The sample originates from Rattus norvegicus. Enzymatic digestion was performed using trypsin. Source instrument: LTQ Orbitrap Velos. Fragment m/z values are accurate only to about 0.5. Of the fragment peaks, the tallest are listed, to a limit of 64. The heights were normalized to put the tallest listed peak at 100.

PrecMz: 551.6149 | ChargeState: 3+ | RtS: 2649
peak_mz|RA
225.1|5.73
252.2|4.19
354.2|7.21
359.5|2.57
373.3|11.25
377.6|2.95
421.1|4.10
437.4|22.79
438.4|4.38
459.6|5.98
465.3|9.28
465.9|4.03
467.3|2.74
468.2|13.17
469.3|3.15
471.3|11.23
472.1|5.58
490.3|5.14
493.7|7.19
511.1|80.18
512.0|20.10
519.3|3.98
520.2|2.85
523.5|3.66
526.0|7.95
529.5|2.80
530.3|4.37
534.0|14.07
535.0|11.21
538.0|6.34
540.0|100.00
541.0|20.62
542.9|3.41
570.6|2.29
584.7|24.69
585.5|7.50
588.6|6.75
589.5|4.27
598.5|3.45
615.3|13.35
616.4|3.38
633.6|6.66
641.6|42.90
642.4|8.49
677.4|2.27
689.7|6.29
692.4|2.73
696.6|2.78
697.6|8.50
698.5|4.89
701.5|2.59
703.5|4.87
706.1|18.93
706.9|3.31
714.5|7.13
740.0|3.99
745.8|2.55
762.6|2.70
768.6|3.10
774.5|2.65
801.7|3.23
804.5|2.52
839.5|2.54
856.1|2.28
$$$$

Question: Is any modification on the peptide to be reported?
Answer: No, there is none to report.

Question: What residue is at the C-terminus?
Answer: Arginine [R].

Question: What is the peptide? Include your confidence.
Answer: ELENFFQELEKAR
P(correct): 99%

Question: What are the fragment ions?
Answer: y6^2+ at 373.3; y7^2+ at 437.4; y8^2+ at 511.1; y9^2+ at 584.7; y10^2+ at 641.6; y11^2+ at 706.1; y11^3+ at 471.3; b4-H2O at 468.2; b5-H2O at 615.3

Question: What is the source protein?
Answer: Calretinin (Calb2, P47728), residues 40 to 52.

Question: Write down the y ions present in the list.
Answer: y6, y7, y8, y9, y10 and y11.